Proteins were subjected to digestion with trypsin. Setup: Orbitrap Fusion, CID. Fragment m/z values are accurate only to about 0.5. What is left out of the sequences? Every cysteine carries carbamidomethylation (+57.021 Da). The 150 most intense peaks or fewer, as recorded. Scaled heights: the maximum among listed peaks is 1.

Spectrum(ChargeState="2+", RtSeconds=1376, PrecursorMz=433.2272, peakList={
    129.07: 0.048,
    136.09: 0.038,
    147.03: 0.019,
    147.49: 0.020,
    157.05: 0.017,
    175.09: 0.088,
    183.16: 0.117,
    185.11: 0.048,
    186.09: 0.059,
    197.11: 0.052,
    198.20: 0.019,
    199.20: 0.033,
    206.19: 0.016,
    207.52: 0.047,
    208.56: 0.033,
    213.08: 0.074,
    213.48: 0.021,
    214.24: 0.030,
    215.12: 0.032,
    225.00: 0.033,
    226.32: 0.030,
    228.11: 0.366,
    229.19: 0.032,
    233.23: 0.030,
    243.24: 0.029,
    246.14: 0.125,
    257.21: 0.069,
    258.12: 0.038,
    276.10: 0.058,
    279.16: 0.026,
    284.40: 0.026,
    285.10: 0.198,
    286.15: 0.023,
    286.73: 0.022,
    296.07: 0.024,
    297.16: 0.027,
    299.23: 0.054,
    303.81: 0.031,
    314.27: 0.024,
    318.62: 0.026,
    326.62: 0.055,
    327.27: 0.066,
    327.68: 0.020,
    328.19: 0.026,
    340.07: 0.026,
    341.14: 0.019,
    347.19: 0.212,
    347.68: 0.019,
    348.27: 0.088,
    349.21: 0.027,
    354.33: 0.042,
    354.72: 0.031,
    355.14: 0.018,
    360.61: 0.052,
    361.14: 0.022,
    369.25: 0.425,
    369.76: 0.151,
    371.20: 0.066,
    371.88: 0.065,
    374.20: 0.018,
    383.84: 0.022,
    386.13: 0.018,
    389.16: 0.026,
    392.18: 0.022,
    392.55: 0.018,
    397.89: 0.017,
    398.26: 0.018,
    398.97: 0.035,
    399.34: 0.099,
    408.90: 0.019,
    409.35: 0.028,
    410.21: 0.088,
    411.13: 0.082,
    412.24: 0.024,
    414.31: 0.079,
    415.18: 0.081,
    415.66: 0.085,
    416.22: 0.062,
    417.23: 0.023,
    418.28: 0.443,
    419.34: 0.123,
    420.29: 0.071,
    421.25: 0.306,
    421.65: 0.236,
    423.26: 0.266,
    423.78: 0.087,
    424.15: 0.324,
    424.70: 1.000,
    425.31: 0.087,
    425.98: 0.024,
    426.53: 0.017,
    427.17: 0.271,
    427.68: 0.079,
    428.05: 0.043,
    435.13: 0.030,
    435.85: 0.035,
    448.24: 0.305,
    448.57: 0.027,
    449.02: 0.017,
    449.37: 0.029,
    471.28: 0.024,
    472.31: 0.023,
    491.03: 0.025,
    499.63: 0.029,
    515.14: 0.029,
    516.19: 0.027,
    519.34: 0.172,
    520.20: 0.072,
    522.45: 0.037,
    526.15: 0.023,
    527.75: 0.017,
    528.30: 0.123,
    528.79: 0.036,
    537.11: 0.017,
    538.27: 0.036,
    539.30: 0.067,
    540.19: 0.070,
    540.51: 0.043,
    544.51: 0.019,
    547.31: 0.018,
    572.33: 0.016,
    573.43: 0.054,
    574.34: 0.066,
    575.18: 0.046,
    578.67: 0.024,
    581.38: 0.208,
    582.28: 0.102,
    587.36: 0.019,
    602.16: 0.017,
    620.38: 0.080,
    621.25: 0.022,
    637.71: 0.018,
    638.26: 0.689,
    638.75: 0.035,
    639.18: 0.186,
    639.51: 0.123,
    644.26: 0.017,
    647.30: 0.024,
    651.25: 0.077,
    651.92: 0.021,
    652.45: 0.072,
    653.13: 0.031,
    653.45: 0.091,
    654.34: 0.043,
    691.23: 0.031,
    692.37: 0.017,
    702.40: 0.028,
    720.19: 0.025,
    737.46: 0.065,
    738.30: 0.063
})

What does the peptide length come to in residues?
Peptide length = 9 residues.

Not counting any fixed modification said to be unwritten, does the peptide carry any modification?
None to report.

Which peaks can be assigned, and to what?
175.09 y1 +R
246.14 y2 +A
347.19 y3 +T
418.28 y4 +A
581.38 y5 +Y
638.26 y6 +G
369.25 y7^2+ +V
129.07 b2 +GA
228.11 b3 +V
285.10 b4 +G
448.24 b5 +Y
519.34 b6 +A
620.38 b7 +T
691.23 b8 +A
424.70 precursor-H2O^2+
136.09 imm. Y
419.34 y4 13C
520.20 b6 13C
582.28 y5 13C
692.37 b8 13C

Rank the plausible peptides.
1. GAVGYATAR | secure, 99%

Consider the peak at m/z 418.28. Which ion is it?
m/z: 418.28 | Ion: y4 | Description: the last 4 residues (ATAR), charge 1+

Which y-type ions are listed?
y1, y2, y3, y4, y5, y6 and y7.

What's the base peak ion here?
m/z: 424.70 | Ion: precursor-H2O^2+ | Description: the whole peptide after loss of water

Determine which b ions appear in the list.
b2, b3, b4, b5, b6, b7 and b8.